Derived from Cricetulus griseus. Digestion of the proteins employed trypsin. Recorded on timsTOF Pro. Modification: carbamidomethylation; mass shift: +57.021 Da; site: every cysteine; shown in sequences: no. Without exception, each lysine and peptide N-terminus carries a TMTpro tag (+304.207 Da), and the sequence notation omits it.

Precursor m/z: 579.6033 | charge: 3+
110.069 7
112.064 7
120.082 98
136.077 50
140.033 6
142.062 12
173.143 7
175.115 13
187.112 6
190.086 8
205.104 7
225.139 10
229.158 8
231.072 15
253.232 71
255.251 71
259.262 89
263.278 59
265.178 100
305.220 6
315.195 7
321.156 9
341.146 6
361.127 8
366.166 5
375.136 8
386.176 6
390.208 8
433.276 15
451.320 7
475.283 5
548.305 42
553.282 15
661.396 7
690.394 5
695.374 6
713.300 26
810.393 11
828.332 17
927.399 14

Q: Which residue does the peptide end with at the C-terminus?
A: Residue: arginine (R).

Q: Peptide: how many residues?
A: The peptide is 11 residues long.

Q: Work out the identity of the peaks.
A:
390.21,y3
553.28,y4
713.30,y5
828.33,y6
927.40,y7
433.28,b1
548.31,b2
695.37,b3
810.39,b4
375.14,VDC internal
120.08,Imm-F
136.08,Imm-Y

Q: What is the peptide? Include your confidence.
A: QDFDVDCYSQR (confidence 0.99)

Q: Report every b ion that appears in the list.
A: b1, b2, b3 and b4.

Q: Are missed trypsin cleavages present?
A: The peptide contains none.

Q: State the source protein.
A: CRK SH3-binding GNRP (Rapgef1, A0A8C2QMD6), residues 338 to 348 (shared; other genes: 1).

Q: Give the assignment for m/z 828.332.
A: m/z 828.332 is due to y6, that is, the last 6 residues (DCYSQR), charge 1+.